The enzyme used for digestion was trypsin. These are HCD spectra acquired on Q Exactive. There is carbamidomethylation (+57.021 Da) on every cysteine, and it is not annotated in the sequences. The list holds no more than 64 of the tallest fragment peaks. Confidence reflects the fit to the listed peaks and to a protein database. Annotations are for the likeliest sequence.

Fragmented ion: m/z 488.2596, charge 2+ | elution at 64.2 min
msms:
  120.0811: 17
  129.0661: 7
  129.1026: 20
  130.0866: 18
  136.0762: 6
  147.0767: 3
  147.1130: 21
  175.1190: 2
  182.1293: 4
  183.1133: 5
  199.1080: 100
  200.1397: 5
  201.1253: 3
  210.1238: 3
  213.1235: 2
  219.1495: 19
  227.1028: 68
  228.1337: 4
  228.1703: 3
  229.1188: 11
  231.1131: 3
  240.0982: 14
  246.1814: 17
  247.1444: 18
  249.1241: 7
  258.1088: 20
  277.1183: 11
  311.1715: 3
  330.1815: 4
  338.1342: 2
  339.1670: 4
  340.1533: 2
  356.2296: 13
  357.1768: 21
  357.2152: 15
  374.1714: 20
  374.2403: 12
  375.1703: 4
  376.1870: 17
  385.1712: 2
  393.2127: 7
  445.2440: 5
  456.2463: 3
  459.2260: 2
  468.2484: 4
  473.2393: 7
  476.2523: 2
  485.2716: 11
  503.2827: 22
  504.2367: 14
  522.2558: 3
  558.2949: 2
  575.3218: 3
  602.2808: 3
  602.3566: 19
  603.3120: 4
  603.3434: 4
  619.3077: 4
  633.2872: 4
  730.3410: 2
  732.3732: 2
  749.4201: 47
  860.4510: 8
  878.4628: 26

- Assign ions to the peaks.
  120.08 F immonium | 129.10 y1-H2O | 130.09 y1-NH3 | 147.11 y1 | 199.11 a2 | 200.14 int(QV-CO) | 201.13 int(VE-CO) | 219.15 int(FV-CO) | 227.10 b2 | 228.13 int(QV) | 228.17 y2-H2O | 229.12 int(VE) | 240.10 int(EQ-H2O) | 246.18 y2 | 247.14 int(FV) | 249.12 int(EF-CO) | 258.11 int(EQ) | 277.12 int(EF) | 339.17 int(VEQ-H2O) | 356.23 y3-H2O | 357.18 int(VEQ) | 357.22 y3-NH3 | 374.17 b3 | 374.24 y3 | 376.19 int(EFV) | 445.24 a4 | 456.25 int(VEQV) | 473.24 b4 | 485.27 y4-H2O | 503.28 y4 | 602.28 b5 | 602.36 y5 | 730.34 b6 | 749.42 y6 | 860.45 y7-H2O | 878.46 y7

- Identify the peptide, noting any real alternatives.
    PEFVEQVK (prob. 0.99)

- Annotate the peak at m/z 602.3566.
  The signal at m/z 602.3566 is annotated y5: the last 5 residues (VEQVK), charge 1+.